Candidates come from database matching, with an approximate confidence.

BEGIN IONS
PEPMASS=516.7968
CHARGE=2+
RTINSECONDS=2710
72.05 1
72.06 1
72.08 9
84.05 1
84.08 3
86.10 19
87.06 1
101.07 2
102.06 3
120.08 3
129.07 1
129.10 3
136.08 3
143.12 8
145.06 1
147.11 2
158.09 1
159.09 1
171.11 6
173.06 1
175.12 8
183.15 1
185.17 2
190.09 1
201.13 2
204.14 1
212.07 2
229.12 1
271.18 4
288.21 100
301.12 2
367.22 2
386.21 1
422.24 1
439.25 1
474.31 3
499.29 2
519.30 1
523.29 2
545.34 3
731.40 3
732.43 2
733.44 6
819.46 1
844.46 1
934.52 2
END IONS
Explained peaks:
- y1 +K, 147.11
- y2 +G, 204.14
- y4 +FA, 422.24
- y5 +T, 523.29
- y7 +PI, 733.44
- y7++, 367.22
- b2 +GL, 171.11
- y1-H2O, 129.10
- y8-H2O, 844.46
- a2, 143.12
- Imm-E-H2O, 84.05
- Imm-K-NH3, 84.08
- Imm-L/I, 86.10
- Imm-E, 102.06
- Imm-F, 120.08
Top candidate: GLEPITFAGK
Reliability: probable
Error: +13.4 ppm | Share of listed intensity explained: 27% | Backbone bonds with an ion: 6 of 9 | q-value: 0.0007 | Protein: Large ribosomal subunit protein mL37 (MRPL37, Q9BZE1) | Position in protein: 54-63 | Species: Homo sapiens | Neutral mass: 1031.579 Da | Stretches of unproven order: G1-L2, P4-I5, F7-A8

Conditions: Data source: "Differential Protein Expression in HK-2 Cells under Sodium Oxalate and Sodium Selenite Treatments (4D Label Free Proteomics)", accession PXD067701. The specimen is from Homo sapiens. Human proximal tubular HK-2 cells were exposed to sodium oxalate (with sodium selenite also studied) to investigate oxalate-induced injury and ferroptosis by label-free proteomics. These runs hold untreated HK-2 cells and sodium oxalate-treated cells, three replicates each. The sample: strain: HK-2; material: cells. Cleavage enzyme: trypsin. The instrument in this experiment was Q Exactive; ions were fragmented by HCD.